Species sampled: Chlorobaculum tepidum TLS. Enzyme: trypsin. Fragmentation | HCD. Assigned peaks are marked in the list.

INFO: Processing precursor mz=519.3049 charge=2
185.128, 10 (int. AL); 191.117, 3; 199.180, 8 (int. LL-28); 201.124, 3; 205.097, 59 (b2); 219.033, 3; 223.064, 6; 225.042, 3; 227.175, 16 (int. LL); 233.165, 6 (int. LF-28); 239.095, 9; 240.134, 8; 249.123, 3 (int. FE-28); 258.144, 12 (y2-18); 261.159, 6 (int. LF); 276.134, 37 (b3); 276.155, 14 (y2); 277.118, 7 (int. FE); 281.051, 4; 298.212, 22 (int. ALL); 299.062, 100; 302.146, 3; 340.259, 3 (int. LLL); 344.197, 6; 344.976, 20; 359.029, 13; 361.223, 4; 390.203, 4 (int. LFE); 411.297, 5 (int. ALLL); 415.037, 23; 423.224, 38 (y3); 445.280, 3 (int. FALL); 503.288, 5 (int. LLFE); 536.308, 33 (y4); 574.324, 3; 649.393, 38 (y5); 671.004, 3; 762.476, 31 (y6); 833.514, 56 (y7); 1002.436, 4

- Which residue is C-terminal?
  K, lysine.

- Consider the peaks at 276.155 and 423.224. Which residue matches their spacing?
  The observed gap, 147.069, agrees with the residue mass of phenylalanine (F), 147.068.

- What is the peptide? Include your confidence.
  GFALLLFEK
Certainty: 0.99
Other contenders: none close

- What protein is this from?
  Glutamine synthetase (glnA, Q8KCK4), residues 310 to 318.

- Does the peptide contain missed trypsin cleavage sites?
  None were missed.

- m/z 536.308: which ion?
  m/z 536.308 is labelled y4, which refers to the last 4 residues (LFEK), charge 1+.